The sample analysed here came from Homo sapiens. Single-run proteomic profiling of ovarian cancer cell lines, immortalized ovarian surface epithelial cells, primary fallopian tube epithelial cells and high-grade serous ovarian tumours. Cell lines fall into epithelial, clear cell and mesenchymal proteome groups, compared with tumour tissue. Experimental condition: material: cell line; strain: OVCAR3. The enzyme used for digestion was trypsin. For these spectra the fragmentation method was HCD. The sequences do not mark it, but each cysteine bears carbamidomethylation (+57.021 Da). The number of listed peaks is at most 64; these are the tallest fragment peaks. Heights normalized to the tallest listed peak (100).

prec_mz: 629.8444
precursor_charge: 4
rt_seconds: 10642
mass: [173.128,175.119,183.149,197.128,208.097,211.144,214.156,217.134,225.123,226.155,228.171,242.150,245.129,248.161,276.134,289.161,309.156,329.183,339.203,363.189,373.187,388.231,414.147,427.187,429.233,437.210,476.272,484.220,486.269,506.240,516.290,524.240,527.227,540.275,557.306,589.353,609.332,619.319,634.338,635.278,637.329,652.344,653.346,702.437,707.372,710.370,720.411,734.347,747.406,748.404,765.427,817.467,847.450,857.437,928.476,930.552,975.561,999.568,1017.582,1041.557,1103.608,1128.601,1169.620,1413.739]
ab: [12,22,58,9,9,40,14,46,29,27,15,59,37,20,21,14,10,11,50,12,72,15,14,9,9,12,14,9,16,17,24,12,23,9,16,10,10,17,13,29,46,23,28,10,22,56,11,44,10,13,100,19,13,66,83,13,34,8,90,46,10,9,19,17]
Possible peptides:
* KPPNQSLPLQPFQLAFGHQVNR: high, 99%
PTMs: none
Bonds covered: 15 of 21
Source protein: Mitotic deacetylase-associated SANT domain protein (MIDEAS, Q6PJG2)
Protein positions: 206-227
Species: Homo sapiens
Precursor neutral mass: 2515.348 Da
Matched peaks:
m/z 175.12: y1 +R
m/z 289.16: y2 +N
m/z 388.23: y3 +V
m/z 516.29: y4 +Q
m/z 653.35: y5 +H
m/z 710.37: y6 +G
m/z 857.44: y7 +F
m/z 928.48: y8 +A
m/z 1041.56: y9 +L
m/z 1169.62: y10 +Q
m/z 1413.74: y12 +PF
m/z 707.37: y12²⁺
m/z 226.16: b2 +KP
m/z 652.34: b6
m/z 765.43: b7 +L
m/z 975.56: b9 +PL
m/z 634.34: b6-H2O
m/z 748.40: b7-NH3
m/z 276.13: AFG internal
m/z 309.16: PPN internal
m/z 329.18: QSL internal
m/z 339.20: PLQ internal
m/z 373.19: QPF internal
m/z 486.27: LQPF internal
m/z 540.28: PNQSL internal
m/z 557.31: PFQLA internal
m/z 637.33: PPNQSL internal